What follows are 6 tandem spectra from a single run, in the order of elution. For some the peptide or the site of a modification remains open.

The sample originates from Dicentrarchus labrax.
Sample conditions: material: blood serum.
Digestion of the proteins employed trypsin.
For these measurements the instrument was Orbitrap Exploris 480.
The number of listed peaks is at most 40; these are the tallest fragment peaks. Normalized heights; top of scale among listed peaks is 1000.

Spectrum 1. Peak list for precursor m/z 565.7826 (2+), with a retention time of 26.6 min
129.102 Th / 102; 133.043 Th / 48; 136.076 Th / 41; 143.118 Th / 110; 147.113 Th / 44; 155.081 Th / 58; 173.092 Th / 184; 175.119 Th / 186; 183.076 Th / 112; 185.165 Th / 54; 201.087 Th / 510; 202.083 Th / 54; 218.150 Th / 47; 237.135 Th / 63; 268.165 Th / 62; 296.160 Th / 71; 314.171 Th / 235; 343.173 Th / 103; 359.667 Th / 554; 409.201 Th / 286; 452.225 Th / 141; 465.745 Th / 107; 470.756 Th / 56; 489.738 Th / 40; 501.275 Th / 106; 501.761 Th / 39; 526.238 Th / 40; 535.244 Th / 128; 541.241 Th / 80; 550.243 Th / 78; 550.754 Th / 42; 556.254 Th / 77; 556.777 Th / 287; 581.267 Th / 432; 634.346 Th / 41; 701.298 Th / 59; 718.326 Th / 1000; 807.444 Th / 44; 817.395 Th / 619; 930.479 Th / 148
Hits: {"EAIVHENYR": 0.99}
Mass error: -0.9 ppm | Order not fixed by the main ion series: E1-A2, N7-Y8
Interpreted peaks: [(136.076, "Imm-Y"), (173.092, "a2"), (175.119, "y1"), (183.076, "b2-18"), (201.087, "b2"), (237.135, "int. VH"), (296.160, "b3-18"), (314.171, "b3"), (359.667, "y5^2"), (409.201, "y6^2"), (452.225, "y3"), (465.745, "y7^2"), (556.777, "p-18^2"), (581.267, "y4"), (701.298, "y5-17"), (718.326, "y5"), (817.395, "y6"), (930.479, "y7")]

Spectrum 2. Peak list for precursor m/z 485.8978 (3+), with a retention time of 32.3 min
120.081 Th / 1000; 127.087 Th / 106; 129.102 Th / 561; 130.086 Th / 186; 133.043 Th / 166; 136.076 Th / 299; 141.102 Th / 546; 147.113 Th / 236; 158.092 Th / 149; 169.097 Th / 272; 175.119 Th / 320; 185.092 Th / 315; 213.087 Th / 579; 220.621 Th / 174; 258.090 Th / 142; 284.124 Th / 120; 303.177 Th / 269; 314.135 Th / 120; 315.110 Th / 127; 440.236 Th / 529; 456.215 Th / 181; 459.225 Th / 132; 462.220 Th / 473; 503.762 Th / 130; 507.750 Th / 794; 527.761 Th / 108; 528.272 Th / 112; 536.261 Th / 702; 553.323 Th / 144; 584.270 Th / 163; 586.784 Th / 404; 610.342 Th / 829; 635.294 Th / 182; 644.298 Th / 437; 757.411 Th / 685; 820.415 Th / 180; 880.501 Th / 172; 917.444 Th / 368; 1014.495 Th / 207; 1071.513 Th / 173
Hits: {"APDTGPC[+57.0215]FGLHQR": 0.99}
Mass error: -0.6 ppm | Protein's organism: Dicentrarchus labrax | Order not fixed by the main ion series: none
Interpreted peaks: [(120.081, "Imm-F"), (133.043, "Imm-C(cam)"), (141.102, "a2"), (158.092, "y1-17"), (169.097, "b2"), (175.119, "y1"), (185.092, "int. PD-28"), (213.087, "int. PD"), (220.621, "y3^2"), (258.090, "int. PC[+57.0215]"), (284.124, "b3"), (303.177, "y2"), (314.135, "int. PDT"), (315.110, "int. GPC[+57.0215]"), (440.236, "y3"), (459.225, "y7^2"), (462.220, "y12^3"), (507.750, "y8^2"), (536.261, "y9^2"), (553.323, "y4"), (586.784, "y10^2"), (610.342, "y5"), (635.294, "y11-18^2"), (644.298, "y11^2"), (757.411, "y6"), (917.444, "y7"), (1014.495, "y8"), (1071.513, "y9")]

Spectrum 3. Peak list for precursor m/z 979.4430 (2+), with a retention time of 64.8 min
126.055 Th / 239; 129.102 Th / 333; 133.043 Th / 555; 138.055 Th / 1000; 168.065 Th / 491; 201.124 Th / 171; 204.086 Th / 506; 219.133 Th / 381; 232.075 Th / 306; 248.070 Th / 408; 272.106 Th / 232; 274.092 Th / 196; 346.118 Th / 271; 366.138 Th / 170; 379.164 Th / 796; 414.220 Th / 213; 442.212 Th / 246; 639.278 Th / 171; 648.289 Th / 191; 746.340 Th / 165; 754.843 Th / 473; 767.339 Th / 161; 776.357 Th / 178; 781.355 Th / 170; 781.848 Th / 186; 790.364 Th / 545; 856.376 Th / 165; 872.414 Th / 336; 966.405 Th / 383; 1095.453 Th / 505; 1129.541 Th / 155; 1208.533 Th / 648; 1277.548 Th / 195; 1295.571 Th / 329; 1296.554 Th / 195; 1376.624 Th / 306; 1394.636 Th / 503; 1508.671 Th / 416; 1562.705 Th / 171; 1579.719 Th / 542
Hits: {"C[+39.9949]KGLSDNAHELSVNAC[+57.0215]SL": 0.70, "another sequence or form": 0.30}
Interpreted peaks: [(133.043, "Imm-C(cam)"), (201.124, "y2-18"), (219.133, "y2"), (232.075, "int. AC[+57.0215]"), (248.070, "int. C[+57.0215]S"), (272.106, "b2"), (346.118, "int. NAC[+57.0215]"), (379.164, "y3"), (442.212, "b4"), (639.278, "b12-18^2"), (648.289, "b12^2"), (746.340, "b14-17^2"), (754.843, "b14^2"), (781.355, "b15-18^2"), (781.848, "b15-17^2"), (790.364, "b15^2"), (966.405, "b9"), (1095.453, "b10"), (1129.541, "y10"), (1208.533, "b11"), (1277.548, "b12-18"), (1295.571, "b12"), (1376.624, "b13-18"), (1394.636, "b13"), (1508.671, "b14"), (1562.705, "b15-17"), (1579.719, "b15")]

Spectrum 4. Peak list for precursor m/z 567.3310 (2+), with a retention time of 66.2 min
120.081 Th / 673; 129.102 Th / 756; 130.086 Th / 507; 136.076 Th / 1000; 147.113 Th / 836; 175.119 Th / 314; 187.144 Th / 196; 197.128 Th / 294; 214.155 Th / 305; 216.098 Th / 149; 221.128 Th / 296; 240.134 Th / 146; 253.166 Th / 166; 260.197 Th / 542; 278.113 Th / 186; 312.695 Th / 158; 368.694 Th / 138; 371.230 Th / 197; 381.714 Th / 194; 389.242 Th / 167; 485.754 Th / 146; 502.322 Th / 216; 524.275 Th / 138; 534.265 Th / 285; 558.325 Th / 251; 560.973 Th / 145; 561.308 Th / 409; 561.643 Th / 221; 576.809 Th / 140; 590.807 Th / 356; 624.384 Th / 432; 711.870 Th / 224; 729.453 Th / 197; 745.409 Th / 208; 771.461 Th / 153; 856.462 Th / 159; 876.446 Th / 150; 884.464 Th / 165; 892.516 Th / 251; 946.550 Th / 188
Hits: {"QLYNIIEIK": 0.99}
Mass error: -1.6 ppm | Order not fixed by the main ion series: Q1-L2, N4-I5
Interpreted peaks: [(129.102, "y1-18"), (130.086, "y1-17"), (136.076, "Imm-Y"), (147.113, "y1"), (214.155, "a2"), (260.197, "y2"), (371.230, "y3-18"), (389.242, "y3"), (502.322, "y4"), (558.325, "p-18^2"), (729.453, "y6"), (856.462, "b7-18"), (892.516, "y7")]

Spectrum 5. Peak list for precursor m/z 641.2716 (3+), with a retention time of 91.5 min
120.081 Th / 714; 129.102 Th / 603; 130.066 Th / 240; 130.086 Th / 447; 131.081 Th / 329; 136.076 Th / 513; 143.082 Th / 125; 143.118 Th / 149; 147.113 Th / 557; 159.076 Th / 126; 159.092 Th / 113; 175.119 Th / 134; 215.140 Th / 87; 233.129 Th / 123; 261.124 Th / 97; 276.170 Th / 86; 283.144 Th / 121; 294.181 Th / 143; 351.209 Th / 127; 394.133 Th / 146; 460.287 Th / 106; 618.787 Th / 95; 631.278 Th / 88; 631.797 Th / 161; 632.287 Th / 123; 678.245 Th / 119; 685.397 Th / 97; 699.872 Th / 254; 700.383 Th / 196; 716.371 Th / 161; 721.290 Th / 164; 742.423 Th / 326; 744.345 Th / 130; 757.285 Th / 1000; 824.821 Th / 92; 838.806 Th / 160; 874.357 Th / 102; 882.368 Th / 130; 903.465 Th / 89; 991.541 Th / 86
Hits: no peptide assigned

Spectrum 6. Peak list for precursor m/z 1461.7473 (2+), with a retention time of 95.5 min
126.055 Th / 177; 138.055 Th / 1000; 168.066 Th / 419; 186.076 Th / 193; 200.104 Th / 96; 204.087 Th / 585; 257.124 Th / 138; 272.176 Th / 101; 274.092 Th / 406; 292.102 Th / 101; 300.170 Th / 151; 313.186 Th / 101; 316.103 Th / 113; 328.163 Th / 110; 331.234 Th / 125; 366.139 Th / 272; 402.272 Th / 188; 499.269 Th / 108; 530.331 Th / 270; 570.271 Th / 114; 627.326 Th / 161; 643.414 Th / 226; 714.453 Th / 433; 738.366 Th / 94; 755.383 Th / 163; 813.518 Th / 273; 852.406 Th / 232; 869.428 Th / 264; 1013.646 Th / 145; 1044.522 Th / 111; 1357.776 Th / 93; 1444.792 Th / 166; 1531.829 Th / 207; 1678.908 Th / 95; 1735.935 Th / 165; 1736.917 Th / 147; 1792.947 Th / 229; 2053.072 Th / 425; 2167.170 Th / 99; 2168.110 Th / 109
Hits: {"WLAQQQNPYGGFSSTQDTVVALQALAK selected as M+1": 0.99}
Protein's organism: Dicentrarchus labrax | Order not fixed by the main ion series: W1-L2, A3-Q4, P8-Y9, T15-D17, T18-V19, L25-K27
Interpreted peaks: [(200.104, "int. AQ"), (257.124, "int. QQ"), (272.176, "a2"), (300.170, "b2"), (313.186, "int. LAQ"), (328.163, "int. AQQ"), (331.234, "y3"), (402.272, "y4"), (499.269, "b4"), (530.331, "y5"), (627.326, "b5"), (643.414, "y6"), (714.453, "y7"), (738.366, "b6-17"), (755.383, "b6"), (813.518, "y8"), (852.406, "b7-17"), (869.428, "b7"), (1013.646, "y10"), (1357.776, "y13"), (1444.792, "y14"), (1531.829, "y15"), (1678.908, "y16"), (1735.935, "y17"), (1792.947, "y18"), (2053.072, "y20")]